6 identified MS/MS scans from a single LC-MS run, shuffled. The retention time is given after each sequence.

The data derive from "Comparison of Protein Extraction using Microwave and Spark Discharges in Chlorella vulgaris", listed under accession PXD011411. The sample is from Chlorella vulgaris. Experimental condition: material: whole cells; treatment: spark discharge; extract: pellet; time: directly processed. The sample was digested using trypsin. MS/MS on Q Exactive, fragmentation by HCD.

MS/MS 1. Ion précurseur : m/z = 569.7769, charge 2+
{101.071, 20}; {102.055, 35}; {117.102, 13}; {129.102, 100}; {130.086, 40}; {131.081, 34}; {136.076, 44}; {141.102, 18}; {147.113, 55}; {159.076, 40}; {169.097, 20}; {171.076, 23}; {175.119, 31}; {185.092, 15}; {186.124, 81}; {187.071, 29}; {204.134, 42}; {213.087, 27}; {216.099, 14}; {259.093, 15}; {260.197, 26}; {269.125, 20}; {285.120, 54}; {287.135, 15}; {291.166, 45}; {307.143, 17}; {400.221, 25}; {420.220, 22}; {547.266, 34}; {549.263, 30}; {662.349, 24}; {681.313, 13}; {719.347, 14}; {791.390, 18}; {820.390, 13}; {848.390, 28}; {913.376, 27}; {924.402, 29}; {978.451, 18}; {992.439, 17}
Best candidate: RAGFDATESGK, firm
Identified fragments:
{101.071, 20} (?); {102.055, 35} (E immonium); {117.102, 13} (?); {129.102, 100} (y1-H2O); {130.086, 40} (y1-NH3); {131.081, 34} (?); {136.076, 44} (?); {141.102, 18} (?); {147.113, 55} (y1); {159.076, 40} (?); {169.097, 20} (?); {171.076, 23} (?); {175.119, 31} (?); {185.092, 15} (?); {186.124, 81} (y2-H2O); {187.071, 29} (?); {204.134, 42} (y2); {213.087, 27} (?); {216.099, 14} (?); {259.093, 15} (?); {260.197, 26} (?); {269.125, 20} (?); {285.120, 54} (?); {287.135, 15} (?); {291.166, 45} (y3); {307.143, 17} (?); {400.221, 25} (?); {420.220, 22} (?); {547.266, 34} (b5); {549.263, 30} (?); {662.349, 24} (?); {681.313, 13} (?); {719.347, 14} (b7); {791.390, 18} (?); {820.390, 13} (a8); {848.390, 28} (b8); {913.376, 27} (?); {924.402, 29} (?); {978.451, 18} (?); {992.439, 17} (b10)
Another precursor seems to contribute: SAGEEIEGTSR/2 at m/z 568.26, with b2 159.076, y1 175.119, b3 216.099, y4 420.220, y5 549.263, y6 662.349, y7 791.390
tR = 21.5 min

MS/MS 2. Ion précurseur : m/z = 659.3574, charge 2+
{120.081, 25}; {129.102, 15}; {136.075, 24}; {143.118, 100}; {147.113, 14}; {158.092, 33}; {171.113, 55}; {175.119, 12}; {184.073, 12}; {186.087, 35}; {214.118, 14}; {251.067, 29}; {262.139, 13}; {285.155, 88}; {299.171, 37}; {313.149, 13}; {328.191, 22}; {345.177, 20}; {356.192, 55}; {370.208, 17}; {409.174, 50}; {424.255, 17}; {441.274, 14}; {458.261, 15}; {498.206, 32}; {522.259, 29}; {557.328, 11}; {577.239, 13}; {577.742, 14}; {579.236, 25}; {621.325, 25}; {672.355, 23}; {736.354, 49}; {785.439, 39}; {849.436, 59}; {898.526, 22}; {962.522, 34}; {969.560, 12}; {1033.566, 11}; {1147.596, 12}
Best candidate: AVNALLDVIM[+15.9949]DK, firm
Identified fragments:
{120.081, 25} (?); {129.102, 15} (y1-H2O); {136.075, 24} (?); {143.118, 100} (a2); {147.113, 14} (y1); {158.092, 33} (NA-CO internal); {171.113, 55} (b2); {175.119, 12} (?); {184.073, 12} (?); {186.087, 35} (NA internal); {214.118, 14} (VN internal); {251.067, 29} (?); {262.139, 13} (y2); {285.155, 88} (b3); {299.171, 37} (NAL internal); {313.149, 13} (?); {328.191, 22} (?); {345.177, 20} (y3-CH4SO); {356.192, 55} (b4); {370.208, 17} (?); {409.174, 50} (y3); {424.255, 17} (?); {441.274, 14} (?); {458.261, 15} (y4-CH4SO); {498.206, 32} (?); {522.259, 29} (y4); {557.328, 11} (y5-CH4SO); {577.239, 13} (?); {577.742, 14} (?); {579.236, 25} (?); {621.325, 25} (y5); {672.355, 23} (y6-CH4SO); {736.354, 49} (y6); {785.439, 39} (y7-CH4SO); {849.436, 59} (y7); {898.526, 22} (y8-CH4SO); {962.522, 34} (y8); {969.560, 12} (y9-CH4SO); {1033.566, 11} (y9); {1147.596, 12} (y10)
tR = 105.3 min

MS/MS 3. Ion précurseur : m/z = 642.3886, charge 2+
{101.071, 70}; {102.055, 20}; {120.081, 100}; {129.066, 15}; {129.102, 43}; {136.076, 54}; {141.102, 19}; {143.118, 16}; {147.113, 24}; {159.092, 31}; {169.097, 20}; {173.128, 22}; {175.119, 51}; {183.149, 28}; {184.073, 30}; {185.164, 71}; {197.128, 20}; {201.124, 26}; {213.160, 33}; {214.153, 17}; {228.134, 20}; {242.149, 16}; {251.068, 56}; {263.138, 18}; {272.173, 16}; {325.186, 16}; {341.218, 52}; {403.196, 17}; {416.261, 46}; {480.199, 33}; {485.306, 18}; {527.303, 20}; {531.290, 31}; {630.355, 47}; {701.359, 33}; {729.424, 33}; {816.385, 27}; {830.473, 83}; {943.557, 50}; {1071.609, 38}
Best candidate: LVQLTVVDLAGR, firm
Identified fragments:
{101.071, 70} (Q immonium); {102.055, 20} (?); {120.081, 100} (?); {129.066, 15} (AG internal); {129.102, 43} (?); {136.076, 54} (?); {141.102, 19} (?); {143.118, 16} (?); {147.113, 24} (?); {159.092, 31} (?); {169.097, 20} (?); {173.128, 22} (TV-CO internal); {175.119, 51} (y1); {183.149, 28} (?); {184.073, 30} (?); {185.164, 71} (a2); {197.128, 20} (?); {201.124, 26} (TV internal); {213.160, 33} (b2); {214.153, 17} (QL-CO internal); {228.134, 20} (VQ internal); {242.149, 16} (QL internal); {251.068, 56} (?); {263.138, 18} (?); {272.173, 16} (?); {325.186, 16} (?); {341.218, 52} (b3); {403.196, 17} (?); {416.261, 46} (y4); {480.199, 33} (?); {485.306, 18} (?); {527.303, 20} (y10-H2O 2+); {531.290, 31} (y5); {630.355, 47} (y6); {701.359, 33} (?); {729.424, 33} (y7); {816.385, 27} (?); {830.473, 83} (y8); {943.557, 50} (y9); {1071.609, 38} (y10)
tR = 99.7 min

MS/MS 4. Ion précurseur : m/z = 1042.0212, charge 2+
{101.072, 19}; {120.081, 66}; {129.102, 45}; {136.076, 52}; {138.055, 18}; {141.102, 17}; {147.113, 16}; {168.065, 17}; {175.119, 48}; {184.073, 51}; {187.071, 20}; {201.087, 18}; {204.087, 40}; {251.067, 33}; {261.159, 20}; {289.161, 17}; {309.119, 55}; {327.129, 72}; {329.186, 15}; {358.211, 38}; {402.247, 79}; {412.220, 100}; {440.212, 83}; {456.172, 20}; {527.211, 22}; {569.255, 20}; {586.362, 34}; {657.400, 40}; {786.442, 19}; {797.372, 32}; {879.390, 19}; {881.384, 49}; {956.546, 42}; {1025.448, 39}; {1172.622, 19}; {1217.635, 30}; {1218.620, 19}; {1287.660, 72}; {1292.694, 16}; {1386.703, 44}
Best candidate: [-17.0265]-QTNIEQVDSEGLEAAILNR, firm
Identified fragments:
{101.072, 19} (Q immonium); {120.081, 66} (?); {129.102, 45} (?); {136.076, 52} (?); {138.055, 18} (?); {141.102, 17} (?); {147.113, 16} (?); {168.065, 17} (?); {175.119, 48} (y1); {184.073, 51} (?); {187.071, 20} (EG internal); {201.087, 18} (EA internal); {204.087, 40} (?); {251.067, 33} (?); {261.159, 20} (?); {289.161, 17} (y2); {309.119, 55} (b3-H2O); {327.129, 72} (b3); {329.186, 15} (?); {358.211, 38} (?); {402.247, 79} (y3); {412.220, 100} (a4); {440.212, 83} (b4); {456.172, 20} (?); {527.211, 22} (?); {569.255, 20} (b5); {586.362, 34} (y5); {657.400, 40} (y6); {786.442, 19} (y7); {797.372, 32} (?); {879.390, 19} (?); {881.384, 49} (?); {956.546, 42} (y9); {1025.448, 39} (?); {1172.622, 19} (y11); {1217.635, 30} (?); {1218.620, 19} (?); {1287.660, 72} (y12); {1292.694, 16} (?); {1386.703, 44} (y13)
tR = 135.5 min

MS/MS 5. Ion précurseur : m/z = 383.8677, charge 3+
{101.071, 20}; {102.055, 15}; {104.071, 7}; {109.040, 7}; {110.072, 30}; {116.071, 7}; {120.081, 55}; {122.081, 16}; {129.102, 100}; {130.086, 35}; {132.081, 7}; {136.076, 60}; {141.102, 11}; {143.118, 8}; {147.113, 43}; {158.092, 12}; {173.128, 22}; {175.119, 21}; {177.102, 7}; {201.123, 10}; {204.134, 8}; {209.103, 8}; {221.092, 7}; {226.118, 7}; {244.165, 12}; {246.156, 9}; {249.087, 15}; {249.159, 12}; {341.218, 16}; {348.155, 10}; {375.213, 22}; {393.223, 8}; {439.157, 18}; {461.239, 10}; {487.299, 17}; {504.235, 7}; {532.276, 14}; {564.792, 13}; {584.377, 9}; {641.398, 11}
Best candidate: HADDLKEPPK, firm
Identified fragments:
{101.071, 20} (?); {102.055, 15} (E immonium); {104.071, 7} (?); {109.040, 7} (?); {110.072, 30} (H immonium); {116.071, 7} (?); {120.081, 55} (?); {122.081, 16} (?); {129.102, 100} (y1-H2O); {130.086, 35} (y1-NH3); {132.081, 7} (?); {136.076, 60} (?); {141.102, 11} (?); {143.118, 8} (?); {147.113, 43} (y1); {158.092, 12} (?); {173.128, 22} (?); {175.119, 21} (?); {177.102, 7} (?); {201.123, 10} (?); {204.134, 8} (?); {209.103, 8} (b2); {221.092, 7} (?); {226.118, 7} (?); {244.165, 12} (y2); {246.156, 9} (?); {249.087, 15} (?); {249.159, 12} (?); {341.218, 16} (y3); {348.155, 10} (?); {375.213, 22} (?); {393.223, 8} (?); {439.157, 18} (b4); {461.239, 10} (?); {487.299, 17} (?); {504.235, 7} (?); {532.276, 14} (?); {564.792, 13} (?); {584.377, 9} (?); {641.398, 11} (?)
tR = 34.5 min

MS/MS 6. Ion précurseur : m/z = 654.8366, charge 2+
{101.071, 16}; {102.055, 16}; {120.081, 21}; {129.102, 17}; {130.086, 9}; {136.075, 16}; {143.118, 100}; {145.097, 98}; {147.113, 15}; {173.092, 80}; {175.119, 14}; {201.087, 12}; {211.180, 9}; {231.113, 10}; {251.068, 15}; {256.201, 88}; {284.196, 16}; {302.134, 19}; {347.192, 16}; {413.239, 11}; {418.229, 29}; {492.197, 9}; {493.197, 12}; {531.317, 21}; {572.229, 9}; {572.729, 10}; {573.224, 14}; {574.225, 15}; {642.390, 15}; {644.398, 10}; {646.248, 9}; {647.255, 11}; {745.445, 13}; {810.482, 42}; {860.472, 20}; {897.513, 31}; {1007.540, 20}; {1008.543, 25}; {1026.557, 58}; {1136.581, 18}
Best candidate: TAEFDTIIAAEK, firm
Identified fragments:
{101.071, 16} (?); {102.055, 16} (E immonium); {120.081, 21} (F immonium); {129.102, 17} (y1-H2O); {130.086, 9} (y1-NH3); {136.075, 16} (?); {143.118, 100} (?); {145.097, 98} (a2); {147.113, 15} (y1); {173.092, 80} (b2); {175.119, 14} (?); {201.087, 12} (AE internal); {211.180, 9} (?); {231.113, 10} (?); {251.068, 15} (?); {256.201, 88} (?); {284.196, 16} (?); {302.134, 19} (b3); {347.192, 16} (y3); {413.239, 11} (?); {418.229, 29} (y4); {492.197, 9} (?); {493.197, 12} (?); {531.317, 21} (y5); {572.229, 9} (?); {572.729, 10} (?); {573.224, 14} (?); {574.225, 15} (?); {642.390, 15} (?); {644.398, 10} (y6); {646.248, 9} (?); {647.255, 11} (?); {745.445, 13} (y7); {810.482, 42} (?); {860.472, 20} (y8); {897.513, 31} (?); {1007.540, 20} (y9); {1008.543, 25} (y9 isotope); {1026.557, 58} (?); {1136.581, 18} (y10)
tR = 83.6 min